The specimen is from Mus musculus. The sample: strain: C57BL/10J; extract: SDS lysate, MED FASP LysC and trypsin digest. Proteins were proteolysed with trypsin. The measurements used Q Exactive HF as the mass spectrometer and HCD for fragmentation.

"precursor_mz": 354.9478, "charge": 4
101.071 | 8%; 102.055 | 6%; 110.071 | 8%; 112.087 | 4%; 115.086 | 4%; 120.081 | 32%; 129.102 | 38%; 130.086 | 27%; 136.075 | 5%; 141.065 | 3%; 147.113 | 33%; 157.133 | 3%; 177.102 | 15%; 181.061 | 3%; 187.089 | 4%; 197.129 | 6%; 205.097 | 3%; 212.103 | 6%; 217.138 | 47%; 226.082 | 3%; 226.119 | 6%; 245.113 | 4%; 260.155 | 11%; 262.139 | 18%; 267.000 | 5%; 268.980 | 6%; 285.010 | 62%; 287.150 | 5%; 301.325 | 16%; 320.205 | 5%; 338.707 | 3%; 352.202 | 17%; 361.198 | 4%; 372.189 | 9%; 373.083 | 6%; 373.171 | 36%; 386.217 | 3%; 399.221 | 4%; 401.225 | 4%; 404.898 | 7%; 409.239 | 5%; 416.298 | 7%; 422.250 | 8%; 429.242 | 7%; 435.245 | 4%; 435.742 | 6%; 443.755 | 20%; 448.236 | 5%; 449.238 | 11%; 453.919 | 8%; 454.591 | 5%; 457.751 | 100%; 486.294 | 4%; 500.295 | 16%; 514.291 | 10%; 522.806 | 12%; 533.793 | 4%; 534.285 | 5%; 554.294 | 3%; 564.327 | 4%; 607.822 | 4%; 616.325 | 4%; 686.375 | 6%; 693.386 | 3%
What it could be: {"GFRSVRPNLQDK": "99%"}
Formula: C61H101N21O18 | Precursor mass error: -0.9 ppm | Explained intensity: 54% | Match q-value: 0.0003 | Species: Mus musculus | Residues the ladder does not order: S4-V5, P7-N8
Fragment ions:
101.071 | 8% [Q immonium]; 102.055 | 6% [?]; 110.071 | 8% [?]; 112.087 | 4% [R-NH3 immonium]; 115.086 | 4% [?]; 120.081 | 32% [F immonium]; 129.102 | 38% [y1-H2O]; 130.086 | 27% [y1-NH3]; 136.075 | 5% [?]; 141.065 | 3% [?]; 147.113 | 33% [y1]; 157.133 | 3% [?]; 177.102 | 15% [a2]; 181.061 | 3% [?]; 187.089 | 4% [b2-H2O]; 197.129 | 6% [?]; 205.097 | 3% [b2]; 212.103 | 6% [int. PN]; 217.138 | 47% [?]; 226.082 | 3% [?]; 226.119 | 6% [?]; 245.113 | 4% [y2-NH3]; 260.155 | 11% [?]; 262.139 | 18% [y2]; 267.000 | 5% [?]; 268.980 | 6% [?]; 285.010 | 62% [?]; 287.150 | 5% [?]; 301.325 | 16% [?]; 320.205 | 5% [?]; 338.707 | 3% [?]; 352.202 | 17% [b6^2]; 361.198 | 4% [b3]; 372.189 | 9% [y3-H2O]; 373.083 | 6% [?]; 373.171 | 36% [y3-NH3]; 386.217 | 3% [?]; 399.221 | 4% [?]; 401.225 | 4% [?]; 404.898 | 7% [y10^3]; 409.239 | 5% [?]; 416.298 | 7% [?]; 422.250 | 8% [?]; 429.242 | 7% [?]; 435.245 | 4% [?]; 435.742 | 6% [y7^2]; 443.755 | 20% [?]; 448.236 | 5% [?]; 449.238 | 11% [b8-NH3^2]; 453.919 | 8% [y11^3]; 454.591 | 5% [?]; 457.751 | 100% [b8^2]; 486.294 | 4% [?]; 500.295 | 16% [?]; 514.291 | 10% [b9^2]; 522.806 | 12% [?]; 533.793 | 4% [?]; 534.285 | 5% [?]; 554.294 | 3% [?]; 564.327 | 4% [?]; 607.822 | 4% [?]; 616.325 | 4% [?]; 686.375 | 6% [b6-NH3]; 693.386 | 3% [?]